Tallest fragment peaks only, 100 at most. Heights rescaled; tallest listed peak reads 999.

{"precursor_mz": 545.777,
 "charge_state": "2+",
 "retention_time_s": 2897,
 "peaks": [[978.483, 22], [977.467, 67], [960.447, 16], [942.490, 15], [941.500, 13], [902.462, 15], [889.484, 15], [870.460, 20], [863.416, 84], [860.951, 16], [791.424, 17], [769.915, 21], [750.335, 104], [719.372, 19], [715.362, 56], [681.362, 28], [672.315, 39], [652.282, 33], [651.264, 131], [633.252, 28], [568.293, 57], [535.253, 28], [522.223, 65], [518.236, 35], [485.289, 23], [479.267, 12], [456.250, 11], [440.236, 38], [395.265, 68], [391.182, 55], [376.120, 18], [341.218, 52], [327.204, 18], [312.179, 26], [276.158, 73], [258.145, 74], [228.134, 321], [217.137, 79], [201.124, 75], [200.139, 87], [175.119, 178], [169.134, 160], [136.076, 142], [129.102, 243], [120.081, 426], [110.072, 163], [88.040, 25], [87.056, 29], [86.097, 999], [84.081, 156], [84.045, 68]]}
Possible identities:
1. INLVEMDEK (confidence 99%)
PTMs: none
Formula: C46H79N11O17S
Theoretical neutral mass: 1089.5376 Da
Share of listed intensity explained: 59%
Backbone bonds with an ion: 7 of 8
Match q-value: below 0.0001
Taxon: Mus musculus
Neutral mass: 1089.539 Da
Order not shown by the fragments: E8-K9
Annotation:
  86.097 immonium L/I
  228.134 b2
  129.102 y1-H2O
  84.081 immonium K-NH3
  651.264 y5
  750.335 y6
  200.139 a2
  863.416 y7
  258.145 y2-H2O
  276.158 y2
  84.045 immonium E-H2O
  977.467 y8
  522.223 y4
  391.182 y3
  341.218 b3
  87.056 immonium N
  633.252 y5-H2O
  88.040 immonium D
  376.120 internal EMD
  327.204 internal NLV

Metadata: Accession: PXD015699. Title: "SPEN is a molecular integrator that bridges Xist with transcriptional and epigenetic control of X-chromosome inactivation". Organism: Mus musculus. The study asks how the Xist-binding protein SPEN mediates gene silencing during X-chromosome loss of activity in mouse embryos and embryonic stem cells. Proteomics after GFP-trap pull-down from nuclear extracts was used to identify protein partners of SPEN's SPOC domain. The sample: material: nuclear extract; extract: GFP-trap immunoprecipitate. For digestion, trypsin was used. Spectra were acquired by HCD fragmentation; the instrument was Q Exactive HF-X.